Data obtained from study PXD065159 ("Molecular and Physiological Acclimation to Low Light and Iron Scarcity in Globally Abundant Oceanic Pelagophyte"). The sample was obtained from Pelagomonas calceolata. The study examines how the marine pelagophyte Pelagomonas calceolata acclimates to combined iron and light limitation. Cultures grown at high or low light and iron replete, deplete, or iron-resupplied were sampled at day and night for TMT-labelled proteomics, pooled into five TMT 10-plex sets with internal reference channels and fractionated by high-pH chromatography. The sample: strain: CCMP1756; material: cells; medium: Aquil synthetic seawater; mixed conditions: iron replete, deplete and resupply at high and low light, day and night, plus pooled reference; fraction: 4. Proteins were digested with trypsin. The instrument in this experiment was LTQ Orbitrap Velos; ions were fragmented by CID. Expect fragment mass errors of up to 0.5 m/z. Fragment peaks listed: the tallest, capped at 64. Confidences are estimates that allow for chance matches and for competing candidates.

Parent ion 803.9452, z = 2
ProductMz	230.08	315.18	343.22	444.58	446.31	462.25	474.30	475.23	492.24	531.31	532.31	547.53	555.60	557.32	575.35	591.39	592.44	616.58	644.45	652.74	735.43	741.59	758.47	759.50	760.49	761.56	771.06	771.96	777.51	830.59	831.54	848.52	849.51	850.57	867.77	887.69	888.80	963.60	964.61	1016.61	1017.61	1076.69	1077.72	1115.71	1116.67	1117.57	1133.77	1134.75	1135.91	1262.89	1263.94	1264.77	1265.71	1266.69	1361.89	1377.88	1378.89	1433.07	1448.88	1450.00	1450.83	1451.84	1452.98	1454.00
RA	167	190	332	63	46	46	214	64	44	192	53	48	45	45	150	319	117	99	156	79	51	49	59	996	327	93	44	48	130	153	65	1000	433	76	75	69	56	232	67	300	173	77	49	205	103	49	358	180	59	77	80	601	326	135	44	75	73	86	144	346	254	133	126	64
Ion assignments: [(492.24, "y4"), (591.39, "y5"), (777.51, "y7"), (848.52, "y8"), (963.60, "y9"), (1076.69, "y10"), (1133.77, "y11"), (1264.77, "y12"), (343.22, "b1"), (474.30, "b2"), (531.31, "b3"), (644.45, "b4"), (759.50, "b5"), (830.59, "b6"), (887.69, "b7"), (1016.61, "b8"), (1115.71, "b9"), (1262.89, "b10"), (1361.89, "b11"), (741.59, "b5-H2O"), (446.31, "a2"), (616.58, "a4"), (475.23, "b2 isotope"), (532.31, "b3 isotope"), (592.44, "y5 isotope"), (760.49, "b5 isotope"), (849.51, "y8 isotope"), (964.61, "y9 isotope"), (1017.61, "b8 isotope"), (1077.72, "y10 isotope"), (1134.75, "y11 isotope"), (1265.71, "y12 isotope")]
Rank 1: [TMT6plex]-IMGLDAGEVFVAR (prob. 0.99)
Calculated monoisotopic mass: 1605.8752 Da
Error: +0.4 ppm
Intensity explained: 71%
Bonds covered: 11 of 12
Species: Pelagomonas calceolata
Precursor neutral mass: 1605.876 Da
Order taken from the database: A12-R13